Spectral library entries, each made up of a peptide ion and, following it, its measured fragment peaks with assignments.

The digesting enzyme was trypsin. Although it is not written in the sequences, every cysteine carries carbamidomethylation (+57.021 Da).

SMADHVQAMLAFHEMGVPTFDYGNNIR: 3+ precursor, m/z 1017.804
216.644	13	?
237.131	15	?
267.110	48	int. HE
285.136	26	int. FH
330.059	80	?
428.038	53	?
462.230	24	?
514.213	31	?
520.671	19	?
535.063	28	?
542.205	87	b5
593.628	20	?
604.248	22	?
641.273	125	b6
673.301	19	?
699.629	21	?
710.301	22	?
720.329	53	b13++
736.375	484	y6
770.346	42	?
784.857	75	b14++
790.414	23	?
840.361	63	b8
879.390	21	?
971.404	129	b9
998.480	25	y8
1019.991	24	?
1084.502	34	b10
1138.598	29	?
1155.532	121	b11
1158.541	24	?
1179.563	30	y10-NH3
1196.570	999	y10
1198.587	284	?
1302.596	175	b12
1308.676	45	?
1352.651	124	y12
1353.674	78	?
1483.693	79	y13
2385.903	26	?
2808.724	26	?
Confidence: near certain